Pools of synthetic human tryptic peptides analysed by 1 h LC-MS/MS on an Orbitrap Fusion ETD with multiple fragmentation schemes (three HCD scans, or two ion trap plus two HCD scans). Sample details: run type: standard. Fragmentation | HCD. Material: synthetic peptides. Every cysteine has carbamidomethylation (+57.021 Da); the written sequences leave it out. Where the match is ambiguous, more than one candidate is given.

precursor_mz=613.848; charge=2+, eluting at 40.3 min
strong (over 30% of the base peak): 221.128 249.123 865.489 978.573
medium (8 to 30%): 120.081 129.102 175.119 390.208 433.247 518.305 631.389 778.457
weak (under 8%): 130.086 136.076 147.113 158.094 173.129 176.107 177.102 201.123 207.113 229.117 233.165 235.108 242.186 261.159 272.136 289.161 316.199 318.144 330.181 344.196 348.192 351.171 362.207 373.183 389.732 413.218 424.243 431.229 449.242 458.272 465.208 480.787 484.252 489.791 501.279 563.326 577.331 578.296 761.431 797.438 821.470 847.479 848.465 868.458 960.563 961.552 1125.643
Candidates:
#1 TFLSFIKTNR 99%
Calculated monoisotopic mass: 1225.6819 Da | Share of listed intensity explained: 93% | Bond coverage: 9 of 9 | Observed mass: 1225.681 Da | Order taken from the database: none
Ion assignments:
Imm-F	120.081
y1-NH3	158.094
LS-CO internal	173.129
y1	175.119
LS internal	201.123
SF-CO internal	207.113
a2	221.128
FL-CO internal	233.165
SF internal	235.108
IK internal	242.186
b2	249.123
FL internal	261.159
y2-NH3	272.136
y2	289.161
y5++	316.199
FLS-H2O internal	330.181
b3-H2O	344.196
FLS internal	348.192
b3	362.207
y3-NH3	373.183
y6++	389.732
y3	390.208
y7-H2O++	424.243
b4-H2O	431.229
y7++	433.247
b4	449.242
y8-H2O++	480.787
y8++	489.791
y4-NH3	501.279
y4	518.305
y9++	563.326
b5-H2O	578.296
y5	631.389
y6-NH3	761.431
y6	778.457
y7-H2O	847.479
y7-NH3	848.465
y7	865.489
y8-H2O	960.563
y8-NH3	961.552
y8	978.573
y9	1125.643